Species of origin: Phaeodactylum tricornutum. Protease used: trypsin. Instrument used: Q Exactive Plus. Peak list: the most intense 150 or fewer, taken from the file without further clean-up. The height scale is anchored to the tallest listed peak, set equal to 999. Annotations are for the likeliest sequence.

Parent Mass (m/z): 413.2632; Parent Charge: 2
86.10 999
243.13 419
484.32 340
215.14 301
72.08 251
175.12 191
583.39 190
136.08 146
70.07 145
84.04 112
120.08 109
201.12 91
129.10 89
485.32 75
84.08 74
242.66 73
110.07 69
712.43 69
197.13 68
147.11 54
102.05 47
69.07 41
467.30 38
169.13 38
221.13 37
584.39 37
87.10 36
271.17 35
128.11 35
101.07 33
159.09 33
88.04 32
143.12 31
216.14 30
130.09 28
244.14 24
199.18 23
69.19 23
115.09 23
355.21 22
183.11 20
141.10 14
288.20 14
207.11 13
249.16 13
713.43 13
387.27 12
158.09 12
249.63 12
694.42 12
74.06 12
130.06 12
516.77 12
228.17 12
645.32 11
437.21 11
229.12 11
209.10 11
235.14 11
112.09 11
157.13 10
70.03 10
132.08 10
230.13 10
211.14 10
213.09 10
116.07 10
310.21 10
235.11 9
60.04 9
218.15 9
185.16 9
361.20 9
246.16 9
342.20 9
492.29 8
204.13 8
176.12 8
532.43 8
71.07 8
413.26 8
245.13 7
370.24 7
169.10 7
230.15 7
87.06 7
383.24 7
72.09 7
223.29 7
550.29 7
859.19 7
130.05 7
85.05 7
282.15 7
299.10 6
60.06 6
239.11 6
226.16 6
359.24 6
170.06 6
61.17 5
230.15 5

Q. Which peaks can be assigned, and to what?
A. y1 +R 175.12; y2 +L 288.20; y3 +V 387.27; y4 +P 484.32; y4^2+ 242.66; y5 +V 583.39; y6 +E 712.43; b2 +IE 243.13; b3 +V 342.20; y1-NH3 158.09; y2-NH3 271.17; y3-NH3 370.24; y4-NH3 467.30; y6-H2O 694.42; a2 215.14; precursor^2+ 413.26; VP-CO internal 169.13; VP internal 197.13; EV-CO internal 201.12; EV internal 229.12; PVL internal 310.21; imm P 70.07; imm V 72.08; imm E-H2O 84.04; imm L/I 86.10; imm E 102.05; imm R-NH3 112.09; imm P iso1 71.07; imm E-H2O iso1 85.05; imm L/I iso1 87.10; y1 iso1 176.12; a2 iso1 216.14; b2 iso1 244.14; y4 iso1 485.32; y5 iso1 584.39; y6 iso1 713.43

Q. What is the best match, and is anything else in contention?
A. IEVPVLR
Match confidence: 0.99

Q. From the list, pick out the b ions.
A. b2 and b3.

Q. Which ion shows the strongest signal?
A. m/z 86.10 = imm L/I; the immonium ion of leucine or isoleucine.

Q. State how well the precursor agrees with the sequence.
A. Compared with the calculated m/z (413.2633), the error amounts to -0.2 ppm.

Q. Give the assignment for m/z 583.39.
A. The ion y5 gives the peak at m/z 583.39; it corresponds to the last 5 residues (VPVLR), charge 1+.